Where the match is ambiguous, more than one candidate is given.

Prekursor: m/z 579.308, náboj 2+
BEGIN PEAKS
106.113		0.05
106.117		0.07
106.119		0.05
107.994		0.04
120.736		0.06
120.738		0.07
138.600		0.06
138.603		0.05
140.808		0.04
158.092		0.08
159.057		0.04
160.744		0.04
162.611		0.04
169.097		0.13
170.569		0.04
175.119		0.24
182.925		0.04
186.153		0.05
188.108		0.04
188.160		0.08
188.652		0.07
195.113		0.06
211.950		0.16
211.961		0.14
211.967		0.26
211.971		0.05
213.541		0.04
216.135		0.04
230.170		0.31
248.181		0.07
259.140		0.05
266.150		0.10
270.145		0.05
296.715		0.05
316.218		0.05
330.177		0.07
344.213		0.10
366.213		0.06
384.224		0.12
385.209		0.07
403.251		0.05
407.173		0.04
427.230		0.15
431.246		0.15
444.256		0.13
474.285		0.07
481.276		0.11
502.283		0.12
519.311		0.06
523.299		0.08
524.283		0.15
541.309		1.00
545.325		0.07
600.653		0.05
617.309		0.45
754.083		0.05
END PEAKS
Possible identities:
  [+229.1629]-NSADPPATR [99%]
Mods: a TMT 6/10/11-plex tag on the N-terminus; Monoisotopic mass: 1156.6039 Da; Bond coverage: 6 of 8; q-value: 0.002; Protein: Brahma associated protein 155 kDa (mor, Q9VF03); Residues: 71-79; Taxon: Drosophila melanogaster; Observed mass: 1156.601 Da; Stretches of unproven order: P6-T8
Matched peaks:
175.119	y1
444.256	y4
541.309	y5
344.213	b1
431.246	b2
502.283	b3
617.309	b4
158.092	y1-NH3
259.140	y2-NH3
330.177	y3-NH3
427.230	y4-NH3
523.299	y5-H2O
524.283	y5-NH3
316.218	a1
403.251	a2
474.285	a3
169.097	internal PA
195.113	internal PP
266.150	internal PPA
270.145	internal PAT
230.170	whole tag

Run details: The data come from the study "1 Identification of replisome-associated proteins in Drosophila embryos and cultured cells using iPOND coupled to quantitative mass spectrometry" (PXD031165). Origin (species): Drosophila melanogaster. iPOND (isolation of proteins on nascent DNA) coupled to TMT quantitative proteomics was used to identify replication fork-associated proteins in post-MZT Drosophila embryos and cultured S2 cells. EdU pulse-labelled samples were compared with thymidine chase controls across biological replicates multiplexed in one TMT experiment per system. Sample details: material: whole embryos; time: 3-5 h after egg laying (post-MZT); extract: iPOND streptavidin pull-down of EdU-labelled nascent chromatin; multiplexed conditions: EdU pulse and thymidine chase replicates. Peptides were generated by digestion with trypsin. Fragmentation by HCD.